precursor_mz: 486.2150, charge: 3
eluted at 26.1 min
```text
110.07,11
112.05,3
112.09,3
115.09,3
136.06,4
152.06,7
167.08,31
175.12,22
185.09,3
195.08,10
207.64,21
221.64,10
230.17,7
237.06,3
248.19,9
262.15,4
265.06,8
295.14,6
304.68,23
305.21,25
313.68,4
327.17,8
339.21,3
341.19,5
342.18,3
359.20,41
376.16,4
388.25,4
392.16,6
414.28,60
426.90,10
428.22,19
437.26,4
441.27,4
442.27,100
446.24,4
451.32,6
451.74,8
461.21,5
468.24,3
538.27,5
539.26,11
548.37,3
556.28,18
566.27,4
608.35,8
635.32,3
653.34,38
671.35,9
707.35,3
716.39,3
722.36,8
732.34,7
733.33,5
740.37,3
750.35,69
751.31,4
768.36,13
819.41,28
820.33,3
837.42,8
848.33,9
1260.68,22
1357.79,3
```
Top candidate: [TMTpro]-HPS[Phospho]PQS[Phospho]PSR
Match probability: 99%
Mods: a TMTpro tag on the N-terminus, phosphorylation on S3 and phosphorylation on S6; Formula: C49[13C]7H92N16[15N]2O23P2; Bonds covered: 5 of 8; Taxon: Mus musculus; Neutral mass: 1455.623 Da
Peaks accounted for:
- 442.27: b1
- 414.28: a1
- 359.20: y3
- 653.34: y6-H3PO4
- 167.08: int. PS-H2O
- 305.21: tag ion
- 304.68: b3-H3PO4 2+
- 175.12: y1
- 428.22: y4-H3PO4
- 556.28: y5-H3PO4
- 110.07: imm H
- 221.64: b1 2+
- 265.06: int. PS[Phospho]
- 608.35: b3-H3PO4
- 327.17: y6-H3PO4 2+
- 341.19: y3-H2O
- 376.16: y6 2+
- 262.15: y2
- 751.31: y6
- 237.06: int. PS[Phospho]-CO
- 185.09: int. PS
- 342.18: y3-NH3
- 820.33: y7-H3PO4
- 112.09: imm R-NH3

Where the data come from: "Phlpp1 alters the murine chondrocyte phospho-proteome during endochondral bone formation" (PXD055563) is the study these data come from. Sampled organism(s): Mus musculus. Protein cleavage by trypsin. Source instrument: Orbitrap Fusion Lumos.